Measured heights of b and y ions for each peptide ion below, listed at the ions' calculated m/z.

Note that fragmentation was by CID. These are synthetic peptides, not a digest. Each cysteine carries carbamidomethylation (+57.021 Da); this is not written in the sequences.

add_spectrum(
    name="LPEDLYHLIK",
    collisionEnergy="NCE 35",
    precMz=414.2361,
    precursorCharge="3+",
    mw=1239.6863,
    peaks=[
    (981.504,2,"b8"),
    (901.514,3,"y7"),
    (673.403,2,"y5"),
    (568.298,2,"b5"),
    (564.308,100,"y9^2"),
    (547.798,2,"b9^2"),
    (515.782,16,"y8^2"),
    (510.340,3,"y4"),
    (491.256,6,"b8^2"),
    (455.214,3,"b4"),
    (451.261,2,"y7^2"),
    (434.714,4,"b7^2"),
    (393.747,7,"y6^2"),
    (373.281,4,"y3"),
    (340.187,1,"b3"),
    (337.205,6,"y5^2"),
    (260.197,2,"y2"),
    (255.674,1,"y4^2"),
    (211.144,2,"b2")
]
)

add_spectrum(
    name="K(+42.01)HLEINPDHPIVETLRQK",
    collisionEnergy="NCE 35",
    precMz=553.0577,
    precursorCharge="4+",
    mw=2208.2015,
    peaks=[
    (1126.564,1,"b9"),
    (1083.652,3,"y9"),
    (989.505,12,"b8"),
    (986.599,1,"y8"),
    (894.984,2,"y15^2"),
    (889.975,2,"b15^2"),
    (874.478,2,"b7"),
    (873.515,3,"y7"),
    (833.433,2,"b14^2"),
    (830.462,12,"y14^2"),
    (782.910,7,"b13^2"),
    (777.425,25,"b6"),
    (774.447,16,"y6"),
    (773.920,11,"y13^2"),
    (718.388,12,"b12^2"),
    (716.899,47,"y12^2"),
    (688.373,15,"b17^3"),
    (680.373,10,"y17^3"),
    (668.373,10,"y11^2"),
    (663.382,18,"b5"),
    (645.404,29,"y5"),
    (634.686,16,"y16^3"),
    (612.312,3,"b10^2"),
    (610.859,28,"y10^2"),
    (596.992,2,"y15^3"),
    (563.786,11,"b9^2"),
    (544.357,100,"y4"),
    (542.330,53,"y9^2"),
    (522.275,8,"b13^3"),
    (516.283,14,"y13^3"),
    (495.256,7,"b8^2"),
    (493.803,3,"y8^2"),
    (479.261,3,"b12^3"),
    (478.268,55,"y12^3"),
    (446.238,2,"b11^3"),
    (437.743,3,"b7^2"),
    (437.261,4,"y7^2"),
    (431.272,6,"y3"),
    (421.256,11,"b3"),
    (407.575,37,"y10^3"),
    (389.216,8,"b6^2"),
    (387.727,4,"y6^2"),
    (376.193,1,"b9^3"),
    (361.889,4,"y9^3"),
    (332.195,4,"b5^2"),
    (330.507,2,"b8^3"),
    (323.206,14,"y5^2"),
    (308.172,26,"b2"),
    (275.171,2,"y2"),
    (272.682,2,"y4^2"),
    (258.820,2,"y6^3"),
    (211.132,2,"b3^2")
]
)

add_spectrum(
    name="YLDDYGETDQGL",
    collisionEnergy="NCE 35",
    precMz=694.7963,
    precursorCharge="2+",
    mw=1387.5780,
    peaks=[
    (1257.491,11,"b11"),
    (1200.469,18,"b10"),
    (1112.438,3,"y10"),
    (1072.411,10,"b9"),
    (997.411,8,"y9"),
    (957.384,31,"b8"),
    (882.384,28,"y8"),
    (856.336,100,"b7"),
    (727.293,10,"b6"),
    (719.321,52,"y7"),
    (670.272,59,"b5"),
    (662.299,36,"y6"),
    (533.257,85,"y5"),
    (507.209,30,"b4"),
    (432.209,16,"y4"),
    (392.182,8,"b3"),
    (317.182,8,"y3"),
    (277.155,5,"b2")
]
)

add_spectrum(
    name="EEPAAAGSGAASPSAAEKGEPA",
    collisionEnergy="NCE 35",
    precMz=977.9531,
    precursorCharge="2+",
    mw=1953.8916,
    peaks=[
    (1768.798,27,"b20"),
    (1639.756,1,"b19"),
    (1582.734,2,"b18"),
    (1528.724,5,"y18"),
    (1457.687,11,"y17"),
    (1454.639,5,"b17"),
    (1386.650,19,"y16"),
    (1329.628,7,"y15"),
    (1325.597,5,"b16"),
    (1254.560,4,"b15"),
    (1242.596,11,"y14"),
    (1185.575,6,"y13"),
    (1183.523,2,"b14"),
    (1114.537,14,"y12"),
    (1096.491,1,"b13"),
    (1043.500,29,"y11"),
    (999.438,15,"b12"),
    (956.468,34,"y10"),
    (933.429,4,"b21^2"),
    (913.432,5,"y21^2"),
    (912.406,16,"b11"),
    (884.903,100,"b20^2"),
    (859.416,2,"y9"),
    (848.910,89,"y20^2"),
    (841.369,9,"b10"),
    (820.382,3,"b19^2"),
    (772.384,4,"y8"),
    (770.332,11,"b9"),
    (764.866,3,"y18^2"),
    (713.310,4,"b8"),
    (701.346,6,"y7"),
    (630.309,4,"y6"),
    (626.278,2,"b7"),
    (569.257,7,"b6"),
    (501.267,5,"y5"),
    (498.219,3,"b5")
]
)